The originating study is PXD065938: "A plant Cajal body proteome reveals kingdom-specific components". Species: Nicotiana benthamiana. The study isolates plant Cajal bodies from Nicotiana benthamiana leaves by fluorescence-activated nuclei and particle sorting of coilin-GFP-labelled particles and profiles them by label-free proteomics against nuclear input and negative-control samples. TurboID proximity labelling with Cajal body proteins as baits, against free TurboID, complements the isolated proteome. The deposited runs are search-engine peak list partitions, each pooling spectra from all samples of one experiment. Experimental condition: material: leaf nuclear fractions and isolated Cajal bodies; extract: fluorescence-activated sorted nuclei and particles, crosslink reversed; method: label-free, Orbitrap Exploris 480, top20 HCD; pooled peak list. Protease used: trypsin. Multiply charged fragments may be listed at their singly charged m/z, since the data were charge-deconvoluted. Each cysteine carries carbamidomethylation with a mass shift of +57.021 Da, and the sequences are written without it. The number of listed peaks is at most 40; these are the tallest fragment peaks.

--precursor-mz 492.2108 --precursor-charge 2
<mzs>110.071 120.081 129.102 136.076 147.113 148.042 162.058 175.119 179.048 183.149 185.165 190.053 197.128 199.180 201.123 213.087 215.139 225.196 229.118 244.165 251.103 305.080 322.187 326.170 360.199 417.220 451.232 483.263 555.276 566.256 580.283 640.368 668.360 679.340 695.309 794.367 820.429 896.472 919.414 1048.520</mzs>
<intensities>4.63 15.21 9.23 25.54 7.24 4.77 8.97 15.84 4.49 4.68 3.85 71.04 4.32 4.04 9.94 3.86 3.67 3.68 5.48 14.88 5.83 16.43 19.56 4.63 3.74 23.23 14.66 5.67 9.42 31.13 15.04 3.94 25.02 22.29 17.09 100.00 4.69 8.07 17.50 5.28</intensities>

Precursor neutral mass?
982.407 Da, where the mass equals 2 times (m/z − 1.00728).

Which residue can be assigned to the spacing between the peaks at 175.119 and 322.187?
A residue mass of 147.068, that of phenylalanine (F), matches the observed gap of 147.068.

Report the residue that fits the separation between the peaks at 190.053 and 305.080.
With a residue mass of 115.027, aspartate (D) matches the gap of 115.027.

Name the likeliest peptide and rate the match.
(+42.01)-M(+15.99)DLDEFR
Match confidence: confident, 99%
Close rivals: none close

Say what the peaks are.
175.119: y(1)
322.187: y(2)
451.232: y(3)
566.256: y(4)
679.340: y(5)
794.367: y(6)
190.053: b(1)
305.080: b(2)
162.058: a(1)
201.123: int. DL-CO
229.118: int. DL
120.081: imm F

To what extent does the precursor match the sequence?
The error is +0.5 ppm, given a calculated m/z of 492.2106.

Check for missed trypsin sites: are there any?
Count: 0.